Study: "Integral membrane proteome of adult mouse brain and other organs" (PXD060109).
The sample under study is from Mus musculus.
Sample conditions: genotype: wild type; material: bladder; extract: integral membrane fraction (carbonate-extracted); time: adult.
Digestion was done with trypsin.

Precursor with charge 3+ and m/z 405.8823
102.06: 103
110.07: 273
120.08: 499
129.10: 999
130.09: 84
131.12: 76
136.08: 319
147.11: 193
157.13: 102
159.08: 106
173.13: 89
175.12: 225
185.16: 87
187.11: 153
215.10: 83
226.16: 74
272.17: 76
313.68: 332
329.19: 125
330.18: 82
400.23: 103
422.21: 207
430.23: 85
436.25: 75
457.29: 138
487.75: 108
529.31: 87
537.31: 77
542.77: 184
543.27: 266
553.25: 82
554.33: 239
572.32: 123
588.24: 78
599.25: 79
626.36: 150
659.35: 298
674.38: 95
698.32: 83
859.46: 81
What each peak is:
- y5, 659.35
- y9-NH3^2, 543.27
- y1, 175.12
- y9-H2O^2, 542.77
- y3, 457.29
- y4, 572.32
- y8^2, 487.75
- y7^2, 430.23
- y5^2, 330.18
- y7, 859.46
- y2, 272.17
Ranked matches:
- IQDSLSDK(+57.02)PR 0.70
Observed mass: 1214.625 Da